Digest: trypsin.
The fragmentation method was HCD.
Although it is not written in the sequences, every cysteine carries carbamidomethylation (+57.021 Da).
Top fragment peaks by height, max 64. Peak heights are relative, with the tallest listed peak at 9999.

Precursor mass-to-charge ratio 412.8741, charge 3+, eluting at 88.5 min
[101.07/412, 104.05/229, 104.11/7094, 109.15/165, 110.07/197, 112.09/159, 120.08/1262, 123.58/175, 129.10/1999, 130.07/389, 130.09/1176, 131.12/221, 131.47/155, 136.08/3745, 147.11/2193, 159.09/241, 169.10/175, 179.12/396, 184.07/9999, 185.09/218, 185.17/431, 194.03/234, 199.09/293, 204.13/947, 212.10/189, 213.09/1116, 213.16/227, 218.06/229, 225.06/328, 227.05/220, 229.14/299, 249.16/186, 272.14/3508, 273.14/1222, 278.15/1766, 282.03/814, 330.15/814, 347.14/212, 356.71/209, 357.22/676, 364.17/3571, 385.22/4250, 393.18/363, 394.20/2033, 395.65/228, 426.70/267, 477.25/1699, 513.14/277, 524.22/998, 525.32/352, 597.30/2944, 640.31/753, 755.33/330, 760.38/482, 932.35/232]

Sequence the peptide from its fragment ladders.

With m/z 412.8741 and charge 3+, the precursor has a neutral mass of 1235.600 Da.

y ions, from the C-terminus, starting at water plus a proton (19.018):
y1 147.11: +128.09 = K
y2 204.13: +57.02 = G
y3 364.17: +160.04 = C(+57.02)
y4 477.25: +113.08 = L/I
y5 640.31: +163.06 = Y
End of the y ladder to MH+: 596.30 = a gap, not read here

b series, read from the N-terminus, beginning at a proton (1.007):
b2 272.14: +271.13 = tentatively D + R, order unknown
b3 385.22: +113.08 = L/I
b5 597.30: +212.08 = tentatively D + P, order unknown

From these steps alone: <271.13>L<212.08>YLCGK. Mass does not tell L from I, so L stands for either.

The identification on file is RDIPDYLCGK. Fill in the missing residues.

271.13: RD, 271.128 by calculation
212.08: PD, 212.080 by calculation
Calculated mass 1235.597 Da; observed 1235.600 Da.

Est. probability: 0.99
Annotation: y1 +K 147.11, y2 +G 204.13, y3 +C 364.17, y4 +L 477.25, y5 +Y 640.31, y7++ +PD 426.70, b2 +RD 272.14, b3 +I 385.22, b5 +PD 597.30, y1-H2O 129.10, y1-NH3 130.09, y3-NH3 347.14, a3 357.22, int(PD-CO) 185.09, int(PD) 213.09, int(CG) 218.06, imm. R-NH3 112.09, imm. Y 136.08